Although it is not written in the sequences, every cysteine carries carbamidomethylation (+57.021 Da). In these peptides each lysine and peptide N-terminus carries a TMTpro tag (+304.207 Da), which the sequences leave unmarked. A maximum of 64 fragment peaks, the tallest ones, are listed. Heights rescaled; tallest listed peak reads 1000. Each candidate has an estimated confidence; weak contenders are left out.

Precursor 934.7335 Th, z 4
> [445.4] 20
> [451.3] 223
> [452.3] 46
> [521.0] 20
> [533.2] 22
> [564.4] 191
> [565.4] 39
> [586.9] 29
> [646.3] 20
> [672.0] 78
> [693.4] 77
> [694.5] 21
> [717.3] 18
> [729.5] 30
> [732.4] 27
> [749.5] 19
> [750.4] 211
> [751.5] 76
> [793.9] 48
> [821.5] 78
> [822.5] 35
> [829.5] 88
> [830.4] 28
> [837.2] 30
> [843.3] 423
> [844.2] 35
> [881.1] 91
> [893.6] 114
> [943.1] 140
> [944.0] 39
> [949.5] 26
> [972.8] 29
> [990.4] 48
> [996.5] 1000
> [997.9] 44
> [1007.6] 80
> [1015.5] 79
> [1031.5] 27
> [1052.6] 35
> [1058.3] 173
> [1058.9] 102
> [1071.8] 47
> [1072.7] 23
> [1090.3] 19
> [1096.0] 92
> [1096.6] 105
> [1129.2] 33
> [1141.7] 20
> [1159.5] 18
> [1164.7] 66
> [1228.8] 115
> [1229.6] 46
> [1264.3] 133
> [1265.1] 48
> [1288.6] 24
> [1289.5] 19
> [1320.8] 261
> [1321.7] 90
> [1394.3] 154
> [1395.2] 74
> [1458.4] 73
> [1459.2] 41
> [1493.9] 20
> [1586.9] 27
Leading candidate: QANRDPDAGIDEAQVEQDAQALFQAGELK (very high)
Modifications: only the fixed ones | Molecular formula: C147[13C]14H257N41[15N]4O56 | Mass error: +1.4 ppm | Share of listed intensity explained: 74% | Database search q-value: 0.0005 | Taxon: Homo sapiens | Peptide ends: one end was not made by the enzyme | Stretches of unproven order: Q1-A8, Q17-D18
Peak identities: y1 = 451.3, y2 = 564.4, y3 = 693.4, y4 = 750.4, y5 = 821.5, y6 = 949.5, y7 = 1096.6, b8++ = 586.9, b9 = 1229.6, b10++ = 672.0, b11++ = 729.5, b12++ = 793.9, b13++ = 829.5, b14++ = 893.6, b15++ = 943.1, b16++ = 1007.6, b18++ = 1129.2, b19++ = 1164.7, b20++ = 1228.8, b21++ = 1264.3, b21+++ = 843.3, b22++ = 1320.8, b23++ = 1394.3, b24++ = 1458.4, b25+++ = 996.5, y4-H2O = 732.4, y1 isotope = 452.3, y2 isotope = 565.4, y3 isotope = 694.5, y4 isotope = 751.5, y5 isotope = 822.5

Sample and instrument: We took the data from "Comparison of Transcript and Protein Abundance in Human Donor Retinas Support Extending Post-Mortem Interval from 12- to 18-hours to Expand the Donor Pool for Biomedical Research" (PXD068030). Sample: Homo sapiens. Enzyme used for proteolysis: trypsin. Precursors were fragmented using CID; instrument: Orbitrap Eclipse. Low-resolution MS/MS; allow 0.5 m/z on fragment masses.